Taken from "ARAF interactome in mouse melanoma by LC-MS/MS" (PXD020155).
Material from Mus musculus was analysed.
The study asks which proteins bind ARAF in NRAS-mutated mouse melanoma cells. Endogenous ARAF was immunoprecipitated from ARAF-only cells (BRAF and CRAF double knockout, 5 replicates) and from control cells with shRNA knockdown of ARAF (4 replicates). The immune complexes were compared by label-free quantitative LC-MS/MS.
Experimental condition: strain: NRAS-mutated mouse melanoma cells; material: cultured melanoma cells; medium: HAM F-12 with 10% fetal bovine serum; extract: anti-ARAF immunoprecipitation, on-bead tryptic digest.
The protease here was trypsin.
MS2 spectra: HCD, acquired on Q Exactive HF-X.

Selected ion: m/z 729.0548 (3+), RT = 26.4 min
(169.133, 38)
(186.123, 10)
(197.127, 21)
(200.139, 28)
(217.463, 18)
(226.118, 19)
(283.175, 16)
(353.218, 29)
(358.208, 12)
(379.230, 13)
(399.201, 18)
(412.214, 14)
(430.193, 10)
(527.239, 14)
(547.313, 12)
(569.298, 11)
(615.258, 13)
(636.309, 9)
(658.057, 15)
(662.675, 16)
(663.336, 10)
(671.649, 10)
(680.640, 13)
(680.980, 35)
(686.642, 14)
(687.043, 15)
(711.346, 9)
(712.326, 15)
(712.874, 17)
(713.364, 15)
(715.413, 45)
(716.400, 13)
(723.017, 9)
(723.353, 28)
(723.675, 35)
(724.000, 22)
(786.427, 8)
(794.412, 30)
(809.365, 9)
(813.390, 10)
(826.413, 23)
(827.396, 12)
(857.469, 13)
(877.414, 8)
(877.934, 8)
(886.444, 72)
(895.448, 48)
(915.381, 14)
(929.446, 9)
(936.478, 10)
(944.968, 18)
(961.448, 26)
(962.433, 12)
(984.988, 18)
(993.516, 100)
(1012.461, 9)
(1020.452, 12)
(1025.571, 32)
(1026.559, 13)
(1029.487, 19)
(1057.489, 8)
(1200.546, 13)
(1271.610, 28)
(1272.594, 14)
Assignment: AKPVW(+15.99)YAGRDPAAAPATGNKK
P(correct): 40%
Interpreted peaks:
200.139  b(2)
358.208  y(7)(2+)
379.230  b(4)-NH3
399.201  PVW(+15.99) internal
547.313  y(5)
569.298  PATGNK internal
662.675  y(19)(3+)
712.874  y(15)(2+)
715.413  y(7)
794.412  y(16)(2+)
857.469  y(9)
886.444  y(17)-H2O(2+)
895.448  y(17)(2+)
936.478  y(18)-NH3(2+)
944.968  y(18)(2+)
984.988  y(19)-NH3(2+)
993.516  y(19)(2+)
1025.571  y(11)